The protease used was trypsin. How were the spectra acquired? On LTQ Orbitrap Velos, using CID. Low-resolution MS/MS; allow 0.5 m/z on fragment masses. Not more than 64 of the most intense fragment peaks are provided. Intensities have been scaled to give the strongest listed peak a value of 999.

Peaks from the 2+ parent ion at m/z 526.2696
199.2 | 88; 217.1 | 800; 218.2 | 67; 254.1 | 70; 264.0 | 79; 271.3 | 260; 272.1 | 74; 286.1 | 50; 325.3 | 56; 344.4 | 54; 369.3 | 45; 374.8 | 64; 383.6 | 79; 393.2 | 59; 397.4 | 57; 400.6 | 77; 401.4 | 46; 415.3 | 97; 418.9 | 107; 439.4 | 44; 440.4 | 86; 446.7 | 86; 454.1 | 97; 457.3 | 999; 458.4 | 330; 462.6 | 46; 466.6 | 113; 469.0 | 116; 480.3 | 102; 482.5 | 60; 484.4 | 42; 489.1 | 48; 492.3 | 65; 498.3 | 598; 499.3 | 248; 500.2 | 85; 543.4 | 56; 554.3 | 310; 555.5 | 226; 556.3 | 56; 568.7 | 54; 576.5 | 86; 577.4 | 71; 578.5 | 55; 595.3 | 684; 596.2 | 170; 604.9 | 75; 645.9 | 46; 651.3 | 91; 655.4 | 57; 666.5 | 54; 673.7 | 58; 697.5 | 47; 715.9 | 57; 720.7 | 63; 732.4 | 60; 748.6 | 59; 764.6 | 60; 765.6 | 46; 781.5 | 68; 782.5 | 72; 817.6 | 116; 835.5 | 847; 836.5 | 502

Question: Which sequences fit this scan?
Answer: NRWPPPSPT (very high, 99%)

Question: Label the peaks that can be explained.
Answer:
mz,ion
199.2,y_2-H2O
217.1,y_2
254.1,b_2-NH3
271.3,b_2
457.3,b_3
458.4,b_3 isotope
480.3,y_5-H2O
498.3,y_5
499.3,y_5 isotope
554.3,b_4
595.3,y_6
596.2,y_6 isotope
651.3,b_5
835.5,b_7
836.5,b_7 isotope

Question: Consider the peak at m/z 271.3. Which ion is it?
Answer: For m/z 271.3, the assignment is b_2: the first 2 residues (NR), charge 1+.